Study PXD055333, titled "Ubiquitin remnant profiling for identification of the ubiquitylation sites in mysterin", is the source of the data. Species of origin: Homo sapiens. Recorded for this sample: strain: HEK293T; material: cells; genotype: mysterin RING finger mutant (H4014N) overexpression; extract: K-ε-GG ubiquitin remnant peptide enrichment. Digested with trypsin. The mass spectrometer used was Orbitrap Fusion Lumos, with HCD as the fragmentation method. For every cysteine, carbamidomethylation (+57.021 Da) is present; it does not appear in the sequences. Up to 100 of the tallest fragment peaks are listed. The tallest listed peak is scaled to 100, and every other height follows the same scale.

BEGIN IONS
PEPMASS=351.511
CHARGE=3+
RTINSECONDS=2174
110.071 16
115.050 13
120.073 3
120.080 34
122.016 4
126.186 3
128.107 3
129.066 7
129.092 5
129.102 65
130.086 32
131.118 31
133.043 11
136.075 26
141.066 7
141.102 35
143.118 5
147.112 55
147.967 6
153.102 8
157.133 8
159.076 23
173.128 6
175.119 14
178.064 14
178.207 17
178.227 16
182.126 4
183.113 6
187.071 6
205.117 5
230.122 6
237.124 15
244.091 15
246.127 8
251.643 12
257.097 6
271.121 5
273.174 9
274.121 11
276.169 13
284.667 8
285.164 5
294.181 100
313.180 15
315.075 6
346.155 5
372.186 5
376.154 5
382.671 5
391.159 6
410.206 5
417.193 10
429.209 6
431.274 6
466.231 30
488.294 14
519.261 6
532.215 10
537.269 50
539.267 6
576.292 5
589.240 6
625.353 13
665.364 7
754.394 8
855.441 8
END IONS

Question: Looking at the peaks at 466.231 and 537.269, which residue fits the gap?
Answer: The gap is 71.038, which matches alanine (A), residue mass 71.037.

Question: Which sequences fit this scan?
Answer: LCK[+114.0429]AGDFK (confidence 0.99)

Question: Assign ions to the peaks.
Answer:
y2: 294.181
y1-H2O: 129.102
y1: 147.112
y5: 537.269
Imm-F: 120.080
y1-NH3: 130.086
y4: 466.231
internal AGD: 244.091
y2-H2O: 276.169
b2: 274.121
Imm-C(cam): 133.043
a2: 246.127
y5-H2O: 519.261
internal AGDF: 391.159

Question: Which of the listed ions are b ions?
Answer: b2.